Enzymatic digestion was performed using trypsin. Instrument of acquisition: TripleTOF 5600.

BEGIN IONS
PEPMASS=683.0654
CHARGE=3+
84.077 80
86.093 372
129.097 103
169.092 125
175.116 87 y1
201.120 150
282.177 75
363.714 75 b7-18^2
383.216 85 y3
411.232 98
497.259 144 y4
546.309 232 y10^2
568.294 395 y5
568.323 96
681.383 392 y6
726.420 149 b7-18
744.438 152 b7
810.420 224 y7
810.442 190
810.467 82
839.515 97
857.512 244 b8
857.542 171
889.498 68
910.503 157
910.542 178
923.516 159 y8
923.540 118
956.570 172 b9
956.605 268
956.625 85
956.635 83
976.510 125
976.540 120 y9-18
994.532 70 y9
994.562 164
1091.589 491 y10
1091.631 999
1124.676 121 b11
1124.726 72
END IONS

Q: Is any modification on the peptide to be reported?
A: No modification to report.

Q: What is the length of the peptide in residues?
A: 19 residues in total.

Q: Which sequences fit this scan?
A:
1) KISSIQSIVPALEIANAHR [very strong, 99%]

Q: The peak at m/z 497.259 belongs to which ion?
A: The ion y4 gives the peak at m/z 497.259; it corresponds to the last 4 residues (NAHR), charge 1+.